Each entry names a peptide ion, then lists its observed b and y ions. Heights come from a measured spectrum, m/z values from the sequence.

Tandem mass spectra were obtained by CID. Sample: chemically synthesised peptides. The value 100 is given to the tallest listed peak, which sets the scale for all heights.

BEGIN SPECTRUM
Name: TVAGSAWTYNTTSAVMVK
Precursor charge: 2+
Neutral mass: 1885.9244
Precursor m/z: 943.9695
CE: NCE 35
M/Z|abundance (%)|Annotation
377.2217|24|y3
416.2140|1|b5
476.2901|8|y4
487.2511|5|b6
547.3272|7|y5
634.3593|14|y6
673.3304|9|b7
700.8476|2|y12^2
735.4069|12|y7
736.3661|1|y13^2
774.3781|10|b8
779.8821|1|y14^2
808.3929|7|y15^2
836.4546|15|y8
843.9114|45|y16^2
893.4456|1|y17^2
950.4976|21|y9
1051.4844|4|b10
1113.5609|67|y10
1152.5320|5|b11
1214.6085|100|y11
1253.5797|4|b12
1340.6117|3|b13
1400.6879|84|y12
1411.6488|5|b14
1471.7250|21|y13
1510.7173|21|b15
1558.7570|5|y14
1615.7784|6|y15
1641.7577|5|b16
1686.8156|5|y16
1740.8262|8|b17
END SPECTRUM

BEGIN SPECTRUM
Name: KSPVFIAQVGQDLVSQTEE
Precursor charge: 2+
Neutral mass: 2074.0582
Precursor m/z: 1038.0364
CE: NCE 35
M/Z|abundance (%)|Annotation
313.1870|2|b3
378.1507|4|y3
412.2554|4|b4
506.2093|6|y4
514.3004|2|b10^2
559.3239|8|b5
578.3297|3|b11^2
593.2413|16|y5
672.4079|24|b6
692.3098|8|y6
741.9194|10|b14^2
743.4450|25|b7
785.4354|8|b15^2
805.3938|9|y7
849.4647|13|b16^2
871.5036|32|b8
899.9885|31|b17^2
920.4207|26|y8
964.5098|100|b18^2
970.5720|69|b9
1027.5935|6|b10
1048.4794|1|y9
1105.5007|40|y10
1155.6521|13|b11
1204.5692|18|y11
1270.6790|14|b12
1332.6278|12|y12
1383.7631|16|b13
1403.6649|28|y13
1482.8315|80|b14
1516.7489|7|y14
1569.8635|11|b15
1663.8174|9|y15
1697.9221|15|b16
1798.9697|2|b17
1859.9385|6|y17
END SPECTRUM

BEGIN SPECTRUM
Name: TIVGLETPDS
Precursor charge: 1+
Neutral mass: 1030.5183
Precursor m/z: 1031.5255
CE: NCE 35
M/Z|abundance (%)|Annotation
318.1296|5|y3
419.1772|15|y4
484.3130|11|b5
548.2198|7|y5
613.3555|18|b6
661.3039|5|y6
714.4033|100|b7
718.3254|18|y7
811.4560|18|b8
817.3938|39|y8
926.4829|96|b9
END SPECTRUM

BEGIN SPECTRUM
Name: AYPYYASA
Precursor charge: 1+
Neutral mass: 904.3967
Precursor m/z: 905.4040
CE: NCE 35
M/Z|abundance (%)|Annotation
332.1605|2|b3
411.1874|3|y4
495.2238|14|b4
658.2871|24|b5
671.3035|100|y6
729.3243|64|b6
816.3563|34|b7
END SPECTRUM

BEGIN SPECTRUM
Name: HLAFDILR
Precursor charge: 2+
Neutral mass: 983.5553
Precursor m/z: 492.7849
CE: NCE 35
M/Z|abundance (%)|Annotation
175.1190|3|y1
251.1503|40|b2
288.2030|2|y2
322.1874|4|b3
401.2871|10|y3
405.7291|1|b7^2
469.2558|2|b4
516.3140|4|y4
584.2827|7|b5
663.3824|17|y5
697.3668|3|b6
734.4196|100|y6
810.4509|4|b7
847.5036|26|y7
END SPECTRUM